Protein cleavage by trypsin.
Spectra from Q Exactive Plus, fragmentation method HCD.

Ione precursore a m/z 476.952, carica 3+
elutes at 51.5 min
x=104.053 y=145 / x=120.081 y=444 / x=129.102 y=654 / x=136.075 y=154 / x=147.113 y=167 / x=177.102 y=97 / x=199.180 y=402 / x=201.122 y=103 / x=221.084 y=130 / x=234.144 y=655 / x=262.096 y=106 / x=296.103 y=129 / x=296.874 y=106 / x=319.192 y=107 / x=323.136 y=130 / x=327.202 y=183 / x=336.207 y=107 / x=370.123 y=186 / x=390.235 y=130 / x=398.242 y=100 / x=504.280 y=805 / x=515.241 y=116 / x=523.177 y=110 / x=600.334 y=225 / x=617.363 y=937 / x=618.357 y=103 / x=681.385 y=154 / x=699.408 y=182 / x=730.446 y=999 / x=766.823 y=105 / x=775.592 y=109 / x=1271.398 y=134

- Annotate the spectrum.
  147.113 (y1 +K), 234.144 (y2 +S), 390.235 (y4 +GV), 504.280 (y5 +N), 617.363 (y6 +I), 730.446 (y7 +I), 600.334 (b5), 699.408 (b6 +V), 129.102 (y1-H2O), 681.385 (b6-H2O), 201.122 (internal TV), 398.242 (internal IING)

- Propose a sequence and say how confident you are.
  LKEQTVIINGVSK
Probability: 0.99

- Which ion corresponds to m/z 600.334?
  The signal at m/z 600.334 corresponds to b5, namely the first 5 residues (LKEQT), charge 1+.

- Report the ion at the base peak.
  m/z 730.446 corresponds to y7, i.e. the last 7 residues (IINGVSK), charge 1+.

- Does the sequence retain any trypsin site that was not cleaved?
  Missed sites: 1, after K2.